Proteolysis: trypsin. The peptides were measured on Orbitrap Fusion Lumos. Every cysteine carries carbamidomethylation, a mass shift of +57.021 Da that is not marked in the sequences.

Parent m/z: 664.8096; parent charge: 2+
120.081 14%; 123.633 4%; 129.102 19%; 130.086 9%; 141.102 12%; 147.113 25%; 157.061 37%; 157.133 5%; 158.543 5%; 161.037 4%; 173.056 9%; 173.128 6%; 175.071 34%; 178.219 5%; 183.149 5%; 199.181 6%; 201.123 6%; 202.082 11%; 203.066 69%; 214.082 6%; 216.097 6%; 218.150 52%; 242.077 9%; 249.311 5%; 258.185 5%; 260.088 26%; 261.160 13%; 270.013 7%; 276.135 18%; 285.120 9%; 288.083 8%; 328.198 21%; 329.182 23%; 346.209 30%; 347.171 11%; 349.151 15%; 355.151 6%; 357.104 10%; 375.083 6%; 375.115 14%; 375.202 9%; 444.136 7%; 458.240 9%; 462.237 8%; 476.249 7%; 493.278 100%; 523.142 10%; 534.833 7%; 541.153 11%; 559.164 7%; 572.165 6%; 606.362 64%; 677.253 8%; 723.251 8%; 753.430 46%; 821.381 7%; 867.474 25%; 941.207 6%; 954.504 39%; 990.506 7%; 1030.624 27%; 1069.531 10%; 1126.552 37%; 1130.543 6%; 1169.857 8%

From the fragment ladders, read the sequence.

The precursor at m/z 664.8096, charge 2+, has a neutral mass of 1327.605 Da.

Start at 19.018 (water plus a proton) and follow the y series from the C-terminus:
y1 147.113: +128.095 = K
y2 218.150: +71.037 = A
y3 346.209: +128.059 = Q
y4 493.278: +147.069 = F
y5 606.362: +113.084 = L/I
y6 753.430: +147.068 = F
y7 867.474: +114.044 = N
y8 954.504: +87.030 = S
y9 1069.531: +115.027 = D
y10 1126.552: +57.021 = G
The whole peptide (MH+) lies 202.06 above the last y ion, matching a mass that would fit A + M, or D + S

Beginning at a proton (1.007), read the b ions from the N-terminus:
b2 203.066: +202.059 = a mass that would fit A + M, or D + S
b3 260.088: +57.022 = G
b4 375.115: +115.027 = D

So far the sequence reads {202.059}GDSNFLFQAK, with masses in place of the unread parts. Read L as L or I.

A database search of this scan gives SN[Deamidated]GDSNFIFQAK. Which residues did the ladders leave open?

202.059 Da is SN[Deamidated], whose residues add up to 202.059.
The peptide's calculated mass is 1327.604 Da.

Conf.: high, 95%
Fragment matches:
120.081 imm. F
129.102 y1-H2O
130.086 y1-NH3
147.113 y1
173.056 internal N[Deamidated]G
175.071 a2
201.123 y2-NH3
202.082 internal SN
203.066 b2
218.150 y2
242.077 b3-H2O
260.088 b3
261.160 internal FI
276.135 internal FQ
288.083 internal N[Deamidated]GD
328.198 y3-H2O
329.182 y3-NH3
346.209 y3
347.171 internal FQA
349.151 internal SNF
357.104 b4-H2O
375.115 b4
375.202 internal NFI
444.136 b5-H2O
462.237 internal SNFI
476.249 y4-NH3
493.278 y4
559.164 b6-NH3
606.362 y5
753.430 y6
867.474 y7
954.504 y8
1069.531 y9
1126.552 y10